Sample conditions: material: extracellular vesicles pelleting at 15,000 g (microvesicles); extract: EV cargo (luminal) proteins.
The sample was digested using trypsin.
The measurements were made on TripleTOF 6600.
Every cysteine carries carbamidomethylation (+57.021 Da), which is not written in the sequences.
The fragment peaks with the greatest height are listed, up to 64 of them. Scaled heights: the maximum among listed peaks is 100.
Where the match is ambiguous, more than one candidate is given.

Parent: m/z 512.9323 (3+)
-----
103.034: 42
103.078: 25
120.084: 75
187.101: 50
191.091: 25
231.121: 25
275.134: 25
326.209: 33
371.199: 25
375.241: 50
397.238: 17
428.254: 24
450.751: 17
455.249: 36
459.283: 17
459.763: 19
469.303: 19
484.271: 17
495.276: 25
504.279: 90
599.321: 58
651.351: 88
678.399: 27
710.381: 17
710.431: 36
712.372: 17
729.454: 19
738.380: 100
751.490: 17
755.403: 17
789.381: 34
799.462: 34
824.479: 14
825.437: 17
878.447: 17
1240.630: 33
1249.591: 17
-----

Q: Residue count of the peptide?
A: 13 residues.

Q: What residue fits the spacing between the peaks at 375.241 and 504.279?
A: For a gap of 129.038, the match is glutamate (E), with residue mass 129.043.

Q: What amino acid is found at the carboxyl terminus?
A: R = arginine.

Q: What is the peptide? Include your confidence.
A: LEQLDLSSFESIR, secure

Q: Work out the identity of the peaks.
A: b3 = 371.199; y3 = 375.241; b4 = 484.271; y4 = 504.279; y5 = 651.351; y6 = 738.380; b11 = 1249.591

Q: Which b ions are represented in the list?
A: b3, b4 and b11.